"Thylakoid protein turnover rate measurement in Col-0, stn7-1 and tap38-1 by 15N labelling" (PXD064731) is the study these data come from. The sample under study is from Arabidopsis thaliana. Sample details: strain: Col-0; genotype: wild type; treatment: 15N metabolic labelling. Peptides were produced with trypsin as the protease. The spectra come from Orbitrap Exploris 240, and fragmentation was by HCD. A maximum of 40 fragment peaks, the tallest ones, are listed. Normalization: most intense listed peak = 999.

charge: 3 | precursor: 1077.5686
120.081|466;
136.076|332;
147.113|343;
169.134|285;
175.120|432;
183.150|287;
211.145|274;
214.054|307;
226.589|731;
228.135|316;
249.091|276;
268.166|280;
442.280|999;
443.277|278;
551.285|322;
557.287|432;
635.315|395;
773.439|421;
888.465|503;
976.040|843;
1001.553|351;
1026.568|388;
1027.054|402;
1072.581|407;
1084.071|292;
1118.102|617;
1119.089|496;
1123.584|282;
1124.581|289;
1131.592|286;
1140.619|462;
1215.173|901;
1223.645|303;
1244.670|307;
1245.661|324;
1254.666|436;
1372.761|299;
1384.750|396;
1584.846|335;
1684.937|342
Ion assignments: y1 = 147.113; y14 = 1584.846; y18²⁺ = 976.040; y19²⁺ = 1026.568; y20²⁺ = 1084.071; y21²⁺ = 1140.619; b2 = 249.091; y23-NH3²⁺ = 1245.661; internal PGL = 268.166; immonium F = 120.081; immonium Y = 136.076
Candidates:
1) TM(+15.99)GGFTINIIDTPGLVEAGYVNHQALELIK (confidence 90%)
Monoisotopic mass: 3229.6693 Da
Matched intensity: 26%
Backbone bonds with an ion: 7 of 29
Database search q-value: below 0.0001
Order not shown by the fragments: T1-M2, G3-I9, P13-V16, E17-I29